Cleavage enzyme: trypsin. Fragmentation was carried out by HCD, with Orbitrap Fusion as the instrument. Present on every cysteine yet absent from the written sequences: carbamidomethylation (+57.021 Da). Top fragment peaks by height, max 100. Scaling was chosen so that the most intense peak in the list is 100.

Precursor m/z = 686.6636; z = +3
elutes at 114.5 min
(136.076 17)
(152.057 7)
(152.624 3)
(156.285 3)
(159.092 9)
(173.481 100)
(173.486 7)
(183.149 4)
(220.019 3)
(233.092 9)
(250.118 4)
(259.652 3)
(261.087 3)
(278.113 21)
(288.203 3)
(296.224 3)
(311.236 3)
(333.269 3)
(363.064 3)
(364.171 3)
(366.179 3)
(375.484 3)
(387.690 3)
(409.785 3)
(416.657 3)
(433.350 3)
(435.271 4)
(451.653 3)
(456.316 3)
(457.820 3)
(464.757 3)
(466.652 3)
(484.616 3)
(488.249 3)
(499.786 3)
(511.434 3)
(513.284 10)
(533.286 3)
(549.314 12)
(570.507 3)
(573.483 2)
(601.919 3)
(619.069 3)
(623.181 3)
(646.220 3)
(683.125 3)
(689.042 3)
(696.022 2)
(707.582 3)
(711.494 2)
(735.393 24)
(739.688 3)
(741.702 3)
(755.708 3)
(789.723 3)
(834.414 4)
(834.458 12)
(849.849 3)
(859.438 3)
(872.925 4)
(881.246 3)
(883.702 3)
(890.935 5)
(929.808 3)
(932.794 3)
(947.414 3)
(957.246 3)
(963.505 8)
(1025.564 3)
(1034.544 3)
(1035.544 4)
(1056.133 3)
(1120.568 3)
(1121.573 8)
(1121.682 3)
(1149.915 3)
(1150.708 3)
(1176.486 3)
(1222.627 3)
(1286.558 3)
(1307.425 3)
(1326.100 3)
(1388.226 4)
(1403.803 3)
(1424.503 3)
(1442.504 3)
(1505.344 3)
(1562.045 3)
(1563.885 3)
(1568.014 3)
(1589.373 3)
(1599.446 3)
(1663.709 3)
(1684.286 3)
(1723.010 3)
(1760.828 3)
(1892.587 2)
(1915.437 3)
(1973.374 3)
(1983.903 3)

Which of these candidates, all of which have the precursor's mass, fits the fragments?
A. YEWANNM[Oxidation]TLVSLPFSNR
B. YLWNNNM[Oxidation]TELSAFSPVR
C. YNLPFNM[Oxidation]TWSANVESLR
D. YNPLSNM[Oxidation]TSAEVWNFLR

D, YNPLSNM[Oxidation]TSAEVWNFLR. Matches (b and y ions) = 0 for A, 0 for B, 4 for C and 12 for D.

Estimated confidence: 0.99
Assigned peaks: 136.076 (Imm-Y); 159.092 (Imm-W); 250.118 (a2+); 261.087 (b2-NH3+); 278.113 (b2+); 288.203 (y2+); 435.271 (y3+); 488.249 (b4+); 549.314 (y4+); 735.393 (y5+); 834.458 (y6+); 890.935 (y15++); 963.505 (y7+); 1034.544 (y8+); 1035.544 (y8+ M+1); 1121.573 (y9+); 1222.627 (y10+)